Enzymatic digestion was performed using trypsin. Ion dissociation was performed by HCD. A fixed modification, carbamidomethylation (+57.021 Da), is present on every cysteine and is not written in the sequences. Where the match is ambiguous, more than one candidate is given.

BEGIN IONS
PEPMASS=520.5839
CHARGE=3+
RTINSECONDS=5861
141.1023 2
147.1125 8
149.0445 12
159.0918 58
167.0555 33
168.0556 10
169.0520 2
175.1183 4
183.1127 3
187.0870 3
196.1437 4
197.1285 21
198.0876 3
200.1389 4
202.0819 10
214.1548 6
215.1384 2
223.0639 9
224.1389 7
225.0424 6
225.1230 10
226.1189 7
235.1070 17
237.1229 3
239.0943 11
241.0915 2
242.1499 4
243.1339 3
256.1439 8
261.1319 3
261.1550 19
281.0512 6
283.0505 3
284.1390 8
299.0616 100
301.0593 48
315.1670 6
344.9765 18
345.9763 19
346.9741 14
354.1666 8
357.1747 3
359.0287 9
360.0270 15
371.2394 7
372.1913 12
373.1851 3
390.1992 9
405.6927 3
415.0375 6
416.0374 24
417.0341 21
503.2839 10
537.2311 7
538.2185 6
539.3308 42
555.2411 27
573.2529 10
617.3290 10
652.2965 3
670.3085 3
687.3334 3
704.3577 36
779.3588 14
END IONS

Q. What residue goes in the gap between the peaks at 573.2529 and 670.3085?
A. Here the gap is 97.0556, a match for proline (P) with its residue mass of 97.0528.

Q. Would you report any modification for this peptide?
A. None.

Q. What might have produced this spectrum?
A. QLESDPWSNIENK (near certain, 99%)

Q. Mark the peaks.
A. 147.11 = y1; 159.09 = imm(W); 187.09 = y3-17^2+; 214.15 = a2; 224.14 = b2-18; 225.12 = b2-17; 242.15 = b2; 261.16 = y2; 315.17 = int. SNI; 354.17 = b3-17; 357.17 = int. NIE; 372.19 = y3-18; 390.20 = y3; 503.28 = y4; 555.24 = b5-18; 573.25 = b5; 617.33 = y5; 652.30 = b6-18; 670.31 = b6; 687.33 = y6-17; 704.36 = y6

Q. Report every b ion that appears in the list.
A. b2, b5 and b6.

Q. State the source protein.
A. Small ribosomal subunit protein bS1 (AZI86_17715, A0A150WFZ1, Bdellovibrio bacteriovorus), residues 446 to 458 (shared; other genes: 2).

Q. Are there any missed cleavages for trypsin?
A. Missed cleavages: none.

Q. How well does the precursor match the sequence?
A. Against the calculated m/z of 520.5827, the error is +2.3 ppm.